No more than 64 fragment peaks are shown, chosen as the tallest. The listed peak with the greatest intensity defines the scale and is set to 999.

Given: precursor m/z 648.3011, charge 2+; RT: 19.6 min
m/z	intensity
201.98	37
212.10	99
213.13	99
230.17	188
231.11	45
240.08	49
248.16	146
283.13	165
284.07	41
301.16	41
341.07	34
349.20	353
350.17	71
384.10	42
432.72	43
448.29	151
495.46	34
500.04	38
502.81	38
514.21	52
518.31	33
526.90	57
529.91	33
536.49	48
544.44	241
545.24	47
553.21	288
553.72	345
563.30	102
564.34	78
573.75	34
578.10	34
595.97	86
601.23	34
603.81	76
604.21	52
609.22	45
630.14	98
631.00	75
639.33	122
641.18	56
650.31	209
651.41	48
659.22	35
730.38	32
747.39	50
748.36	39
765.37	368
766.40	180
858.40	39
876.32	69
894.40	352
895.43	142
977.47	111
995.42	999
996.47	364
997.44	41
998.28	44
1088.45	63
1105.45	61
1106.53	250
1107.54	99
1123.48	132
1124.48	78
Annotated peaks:
995.42  y(9)
765.37  y(7)
996.47  y(9)+i
349.20  y(3)
894.40  y(8)
553.21  y(10)-H2O²⁺
1106.53  y(10)-NH3
650.31  y(6)
230.17  y(2)-H2O
766.40  y(7)+i
283.13  b(3)-H2O
448.29  y(4)
248.16  y(2)
895.43  y(8)+i
1123.48  y(10)
639.33  prec-H2O²⁺
977.47  y(9)-H2O
563.30  y(5)
1107.54  y(10)-NH3+i
1124.48  y(10)+i
350.17  y(3)+i
876.32  y(8)-H2O
1105.45  y(10)-H2O
514.21  b(5)-NH3
747.39  y(7)-H2O
651.41  y(6)+i
384.10  b(4)-H2O
301.16  b(3)
Proposed sequence: ATQTEDSDVTTK
Match confidence: 0.99
Elemental formula: C51H86N14O25
Mass error: -0.9 ppm
Matched intensity: 69%
Specificity: one end was not made by the enzyme
Stretches of unproven order: A1-T2, T11-K12

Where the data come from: Sample organism: Arabidopsis thaliana. Recorded for this sample: genotype: DCS5 overexpression (YFP tag); treatment: immunoprecipitation bait DCS5 (YFP tag). enzyme=trypsin. How were the spectra acquired? On Orbitrap Fusion, using HCD. Fragment m/z values are accurate only to about 0.5.